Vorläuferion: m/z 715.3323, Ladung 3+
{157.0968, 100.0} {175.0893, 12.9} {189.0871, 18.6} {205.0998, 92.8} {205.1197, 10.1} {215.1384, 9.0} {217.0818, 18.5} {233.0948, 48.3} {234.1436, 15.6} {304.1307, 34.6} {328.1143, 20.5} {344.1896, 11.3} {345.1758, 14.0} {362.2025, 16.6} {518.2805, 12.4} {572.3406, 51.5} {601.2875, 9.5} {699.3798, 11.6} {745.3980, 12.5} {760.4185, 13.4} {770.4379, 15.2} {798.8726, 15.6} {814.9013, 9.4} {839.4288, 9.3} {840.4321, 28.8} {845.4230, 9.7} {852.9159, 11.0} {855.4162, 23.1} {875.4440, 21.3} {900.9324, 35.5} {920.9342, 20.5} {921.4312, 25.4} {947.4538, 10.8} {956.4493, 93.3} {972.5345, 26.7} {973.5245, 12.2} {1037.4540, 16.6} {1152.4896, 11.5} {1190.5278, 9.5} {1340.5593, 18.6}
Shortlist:
#1 TMAMLDRFGMDDSTPIQSK | almost certain, 99%
Molecular formula: C89H146N24O31S3
Monoisotopic mass: 2142.9748 Da
Precursor mass error: +0.1 ppm
Matched intensity: 55%
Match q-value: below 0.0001
Protein match: Protein translocase subunit SecA (secA, A0ABM5M1H7)
Measured neutral mass: 2142.975 Da
Order not fixed by the main ion series: T1-M2, D6-D11, S13-T14, P15-I16, S18-K19
Marked peaks:
{157.0968, 100.0}(?) {175.0893, 12.9}(?) {189.0871, 18.6}(ST internal) {205.0998, 92.8}(a2+) {205.1197, 10.1}(?) {215.1384, 9.0}(?) {217.0818, 18.5}(?) {233.0948, 48.3}(b2+) {234.1436, 15.6}(y2+) {304.1307, 34.6}(b3+) {328.1143, 20.5}(?) {344.1896, 11.3}(y3-H2O+) {345.1758, 14.0}(y3-NH3+) {362.2025, 16.6}(y3+) {518.2805, 12.4}(?) {572.3406, 51.5}(y5+) {601.2875, 9.5}(?) {699.3798, 11.6}(?) {745.3980, 12.5}(?) {760.4185, 13.4}(y7+) {770.4379, 15.2}(?) {798.8726, 15.6}(y14++) {814.9013, 9.4}(?) {839.4288, 9.3}(?) {840.4321, 28.8}(?) {845.4230, 9.7}(?) {852.9159, 11.0}(?) {855.4162, 23.1}(y15++) {875.4440, 21.3}(y8+) {900.9324, 35.5}(?) {920.9342, 20.5}(y16++) {921.4312, 25.4}(y16++ iso1) {947.4538, 10.8}(y17-H2O++) {956.4493, 93.3}(y17++) {972.5345, 26.7}(?) {973.5245, 12.2}(?) {1037.4540, 16.6}(?) {1152.4896, 11.5}(?) {1190.5278, 9.5}(?) {1340.5593, 18.6}(?)

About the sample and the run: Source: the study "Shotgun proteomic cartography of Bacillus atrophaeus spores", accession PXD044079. Species of origin: Bacillus atrophaeus ATCC 9372. Sample details: strain: ATCC 9372; material: spores; extract: SDS-PAGE single band, trypsin digest. Enzymatic digestion was performed using trypsin. Instrument | Q Exactive HF.